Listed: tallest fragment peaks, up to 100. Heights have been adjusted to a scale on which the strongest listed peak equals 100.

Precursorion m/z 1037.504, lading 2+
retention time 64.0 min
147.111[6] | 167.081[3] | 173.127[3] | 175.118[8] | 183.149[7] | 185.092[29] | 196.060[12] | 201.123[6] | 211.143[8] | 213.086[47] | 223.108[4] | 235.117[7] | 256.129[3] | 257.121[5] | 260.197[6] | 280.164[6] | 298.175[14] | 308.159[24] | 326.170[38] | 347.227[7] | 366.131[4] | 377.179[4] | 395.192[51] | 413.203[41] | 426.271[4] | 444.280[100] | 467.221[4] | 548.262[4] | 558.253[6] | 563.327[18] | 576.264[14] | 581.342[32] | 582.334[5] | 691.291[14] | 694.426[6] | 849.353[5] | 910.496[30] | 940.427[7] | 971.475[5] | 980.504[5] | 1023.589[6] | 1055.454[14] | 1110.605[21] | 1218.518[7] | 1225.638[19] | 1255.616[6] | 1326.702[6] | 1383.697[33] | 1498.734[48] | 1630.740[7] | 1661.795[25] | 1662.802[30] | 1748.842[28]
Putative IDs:
1. DPLSYDGTDSISEIHPSIK - 99%
Calculated monoisotopic mass: 2072.9902 Da | Cleavages seen: 16 of 18 | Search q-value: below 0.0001 | Species: Phaeocystis antarctica | Measured neutral mass: 2072.993 Da | Residues the ladder does not order: D1-P2, S12-E13
Marked peaks:
  147.111 y1
  260.197 y2
  347.227 y3
  444.280 y4
  581.342 y5
  694.426 y6
  910.496 y8
  1023.589 y9
  1110.605 y10
  1225.638 y11
  1326.702 y12
  1383.697 y13
  1498.734 y14
  1661.795 y15
  1748.842 y16
  213.086 b2
  326.170 b3
  413.203 b4
  576.264 b5
  691.291 b6
  849.353 b8
  1630.740 b15
  426.271 y4-18
  563.327 y5-18
  971.475 y18-17(2+)
  308.159 b3-18
  395.192 b4-18
  558.253 b5-18
  185.092 a2
  298.175 a3
  173.127 LS-28 internal
  183.149 PL-28 internal
  201.123 LS internal
  211.143 PL internal
  235.117 HP internal
  366.131 SYD internal
  467.221 SEIH internal
  1662.802 y15 iso1

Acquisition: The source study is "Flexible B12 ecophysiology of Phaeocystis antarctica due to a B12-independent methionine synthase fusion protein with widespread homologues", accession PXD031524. Material from Phaeocystis antarctica was analysed. Proteolytic enzyme: trypsin. Run on Q Exactive.